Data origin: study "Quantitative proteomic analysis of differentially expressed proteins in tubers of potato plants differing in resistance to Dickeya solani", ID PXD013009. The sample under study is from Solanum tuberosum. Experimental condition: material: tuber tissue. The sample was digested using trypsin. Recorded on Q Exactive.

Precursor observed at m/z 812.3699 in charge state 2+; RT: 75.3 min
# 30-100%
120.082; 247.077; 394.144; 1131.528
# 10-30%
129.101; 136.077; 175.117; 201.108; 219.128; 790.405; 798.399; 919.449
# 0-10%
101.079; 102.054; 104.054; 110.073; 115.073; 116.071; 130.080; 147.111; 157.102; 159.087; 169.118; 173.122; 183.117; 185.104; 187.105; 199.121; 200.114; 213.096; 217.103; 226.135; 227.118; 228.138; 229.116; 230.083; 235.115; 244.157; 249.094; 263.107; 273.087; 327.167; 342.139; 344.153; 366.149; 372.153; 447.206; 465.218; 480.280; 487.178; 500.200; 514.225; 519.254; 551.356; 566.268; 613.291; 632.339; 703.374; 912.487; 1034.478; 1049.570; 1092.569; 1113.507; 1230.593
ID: MDFVPDESAINTER (confidence 0.99)
Intensity explained: 60%
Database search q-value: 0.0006
Precursor neutral mass: 1622.725 Da
Order taken from the database: M1-D2, N11-E13
Matched peaks: 1131.528 y10 | 120.082 imm(F) | 247.077 b2 | 394.144 b3 | 919.449 y8 | 175.117 y1 | 790.405 y7 | 104.054 imm(M) | 1034.478 y9 | 566.268 y10^2 | 366.149 a3 | 519.254 y4 | 703.374 y6 | 632.339 y5 | 1113.507 y10-H2O | 1230.593 y11 | 500.200 internal PDESA | 102.054 imm(E)